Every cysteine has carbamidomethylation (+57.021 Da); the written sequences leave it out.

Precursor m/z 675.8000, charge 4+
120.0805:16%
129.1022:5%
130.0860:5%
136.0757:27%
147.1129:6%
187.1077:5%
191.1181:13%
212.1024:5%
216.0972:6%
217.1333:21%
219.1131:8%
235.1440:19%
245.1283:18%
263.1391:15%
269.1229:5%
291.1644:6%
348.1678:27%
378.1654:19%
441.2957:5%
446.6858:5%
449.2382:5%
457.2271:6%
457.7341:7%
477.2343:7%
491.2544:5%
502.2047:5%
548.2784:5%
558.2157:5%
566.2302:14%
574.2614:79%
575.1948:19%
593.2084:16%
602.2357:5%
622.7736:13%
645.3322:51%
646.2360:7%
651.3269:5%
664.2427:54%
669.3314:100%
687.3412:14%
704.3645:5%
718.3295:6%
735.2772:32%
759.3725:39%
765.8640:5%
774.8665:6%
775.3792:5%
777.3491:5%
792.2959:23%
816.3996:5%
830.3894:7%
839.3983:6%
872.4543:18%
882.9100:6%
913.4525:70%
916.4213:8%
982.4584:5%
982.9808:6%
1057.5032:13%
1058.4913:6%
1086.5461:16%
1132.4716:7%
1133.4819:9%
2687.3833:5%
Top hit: MMSSASAAGTQQ[Deamidated]IYSQGSPFPSGHSGK - moderate; else MMSSASAAGTQ[Deamidated]QIYSQGSPFPSGHSGK - very weak
Taxon: Homo sapiens
Fragment annotation for the leading candidate: 120.0805 [F immonium], 129.1022 [y1-18], 130.0860 [y1-17], 136.0757 [Y immonium], 147.1129 [y1], 187.1077 [y2-17], 291.1644 [y3], 457.2271 [y9^2], 651.3269 [y7-18], 669.3314 [y7], 718.3295 [y14^2], 765.8640 [y15-18^2], 774.8665 [y15^2], 816.3996 [y8], 830.3894 [y16-18^2], 839.3983 [y16^2], 913.4525 [y9], 982.4584 [y19^2], 1057.5032 [y11]

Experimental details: Sample from Homo sapiens. The protease here was trypsin. Spectra were acquired by HCD fragmentation.